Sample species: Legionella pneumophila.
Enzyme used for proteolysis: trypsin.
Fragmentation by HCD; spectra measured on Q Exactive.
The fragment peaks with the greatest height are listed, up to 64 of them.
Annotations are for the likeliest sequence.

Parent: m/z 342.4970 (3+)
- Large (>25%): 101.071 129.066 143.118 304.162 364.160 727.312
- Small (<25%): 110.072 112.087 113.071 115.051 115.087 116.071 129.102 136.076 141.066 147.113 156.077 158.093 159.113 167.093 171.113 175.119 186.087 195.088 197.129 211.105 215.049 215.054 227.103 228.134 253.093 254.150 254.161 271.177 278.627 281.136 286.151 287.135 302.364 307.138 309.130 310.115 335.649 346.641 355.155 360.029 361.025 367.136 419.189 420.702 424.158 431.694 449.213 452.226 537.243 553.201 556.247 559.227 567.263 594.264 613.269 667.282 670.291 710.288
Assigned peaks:
101.071	a2
110.072	imm(H)
112.087	imm(R-NH3)
115.051	int. GG
129.066	b2
143.118	int. GL-CO
158.093	a3
167.093	int. GH-CO
171.113	int. GL
175.119	y1
186.087	b3
195.088	int. GH
228.134	int. GLG
253.093	int. HD
278.627	y4++
286.151	y2-H2O
287.135	y2-NH3
304.162	y2
307.138	y5++
309.130	int. GGGH
310.115	int. GHD
335.649	y6++
355.155	y7-H2O++
364.160	y7++
367.136	int. GGHD
419.189	y3
420.702	y8++
449.213	y9++
452.226	b7-H2O
556.247	y4
613.269	y5
670.291	y6
710.288	y7-NH3
727.312	y7
Peptide: GAGLGGGHDER
Certainty: very strong
Theoretical neutral mass: 1024.4686 Da
Precursor error: +0.5 ppm
Matched intensity: 85%
Bonds covered: 9 of 10
Observed mass: 1024.469 Da
Order taken from the database: G1-A2